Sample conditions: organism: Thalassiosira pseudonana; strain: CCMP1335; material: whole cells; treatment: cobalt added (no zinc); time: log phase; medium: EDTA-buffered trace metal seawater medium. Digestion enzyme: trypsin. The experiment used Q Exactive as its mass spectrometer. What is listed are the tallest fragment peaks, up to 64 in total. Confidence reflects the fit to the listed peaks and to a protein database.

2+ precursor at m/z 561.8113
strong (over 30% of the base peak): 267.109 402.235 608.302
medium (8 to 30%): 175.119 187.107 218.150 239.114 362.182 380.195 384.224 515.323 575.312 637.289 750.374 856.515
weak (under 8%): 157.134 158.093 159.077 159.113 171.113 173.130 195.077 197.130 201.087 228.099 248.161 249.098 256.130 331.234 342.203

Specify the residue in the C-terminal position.
K (lysine).

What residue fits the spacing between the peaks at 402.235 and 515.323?
With a residue mass of 113.084, leucine or isoleucine (L/I) matches the gap of 113.088.

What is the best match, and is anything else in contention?
#1 HEIVEIPGTK: very high, 99%

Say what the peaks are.
248.161 -> y(2); 402.235 -> y(4); 515.323 -> y(5); 856.515 -> y(8); 267.109 -> b(2); 380.195 -> b(3); 608.302 -> b(5); 384.224 -> y(4)-H2O; 249.098 -> b(2)-H2O; 362.182 -> b(3)-H2O; 239.114 -> a(2); 159.077 -> internal GT; 256.130 -> internal PGT; 342.203 -> internal EIV

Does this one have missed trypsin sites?
The peptide contains none.

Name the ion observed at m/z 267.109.
That's b(2) at m/z 267.109, in other words the first 2 residues (HE), charge 1+.

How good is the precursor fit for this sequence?
Theoretical m/z = 561.8113, thus error = 0.0 ppm.